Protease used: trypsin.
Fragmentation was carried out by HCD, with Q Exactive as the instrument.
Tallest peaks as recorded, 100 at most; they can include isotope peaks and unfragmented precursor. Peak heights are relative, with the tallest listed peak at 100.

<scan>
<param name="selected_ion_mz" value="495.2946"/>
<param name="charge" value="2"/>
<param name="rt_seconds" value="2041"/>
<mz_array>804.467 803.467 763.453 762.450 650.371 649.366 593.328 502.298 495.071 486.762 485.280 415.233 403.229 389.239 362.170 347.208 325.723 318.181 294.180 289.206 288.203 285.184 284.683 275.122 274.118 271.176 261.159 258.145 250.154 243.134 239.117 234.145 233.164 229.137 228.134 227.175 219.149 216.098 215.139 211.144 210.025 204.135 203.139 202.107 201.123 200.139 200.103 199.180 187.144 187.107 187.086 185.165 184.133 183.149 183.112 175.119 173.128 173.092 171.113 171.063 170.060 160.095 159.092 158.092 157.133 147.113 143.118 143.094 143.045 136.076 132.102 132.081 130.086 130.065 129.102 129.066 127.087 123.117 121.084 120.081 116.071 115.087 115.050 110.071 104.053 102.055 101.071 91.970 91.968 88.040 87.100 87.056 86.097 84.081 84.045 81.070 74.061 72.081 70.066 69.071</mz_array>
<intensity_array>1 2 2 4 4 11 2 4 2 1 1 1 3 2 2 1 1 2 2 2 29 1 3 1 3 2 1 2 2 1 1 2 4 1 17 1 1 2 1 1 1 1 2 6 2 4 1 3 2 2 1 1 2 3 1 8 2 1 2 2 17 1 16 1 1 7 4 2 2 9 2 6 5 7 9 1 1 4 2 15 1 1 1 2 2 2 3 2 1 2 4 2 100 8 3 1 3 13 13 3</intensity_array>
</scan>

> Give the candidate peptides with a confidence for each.
GGIIFVDLR
ID confidence: 0.99

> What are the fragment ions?
86.097 (L/I immonium); 288.203 (y2); 228.134 (b3); 120.081 (F immonium); 72.081 (V immonium); 649.366 (y5); 175.119 (y1); 200.139 (a3); 502.298 (y4); 650.371 (y5 isotope); 87.100 (L/I immonium isotope); 762.450 (y6); 233.164 (int(IF-CO)); 143.118 (int(GI-CO)); 403.229 (y3); 199.180 (int(II-CO)); 271.176 (y2-NH3); 87.056 (a2); 289.206 (y2 isotope); 171.113 (int(GI)); 88.040 (D immonium); 763.453 (y6 isotope); 362.170 (int(FVD)); 121.084 (F immonium isotope); 158.092 (y1-NH3); 115.050 (b2); 227.175 (int(II)); 261.159 (int(IF)); 229.137 (b3 isotope)